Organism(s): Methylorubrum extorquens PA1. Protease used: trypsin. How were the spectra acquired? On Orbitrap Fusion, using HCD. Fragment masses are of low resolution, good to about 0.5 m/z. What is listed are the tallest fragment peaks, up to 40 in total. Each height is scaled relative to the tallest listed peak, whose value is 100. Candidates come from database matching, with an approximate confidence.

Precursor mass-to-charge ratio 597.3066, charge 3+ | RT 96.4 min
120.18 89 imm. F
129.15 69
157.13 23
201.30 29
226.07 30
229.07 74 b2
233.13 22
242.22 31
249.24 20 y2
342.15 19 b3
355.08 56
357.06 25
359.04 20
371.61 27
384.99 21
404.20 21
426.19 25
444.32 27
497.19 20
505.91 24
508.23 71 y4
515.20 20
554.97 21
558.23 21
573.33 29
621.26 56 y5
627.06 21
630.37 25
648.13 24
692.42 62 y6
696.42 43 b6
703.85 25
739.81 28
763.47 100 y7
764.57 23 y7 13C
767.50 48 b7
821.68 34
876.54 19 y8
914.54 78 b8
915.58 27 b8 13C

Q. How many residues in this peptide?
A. Peptide length = 16 residues.

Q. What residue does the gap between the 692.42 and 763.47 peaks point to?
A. The residue matching the gap of 71.05 is alanine (A), residue mass 71.04.

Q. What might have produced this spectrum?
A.
* VEIPQEAFIAALKMDD (confident, 99%)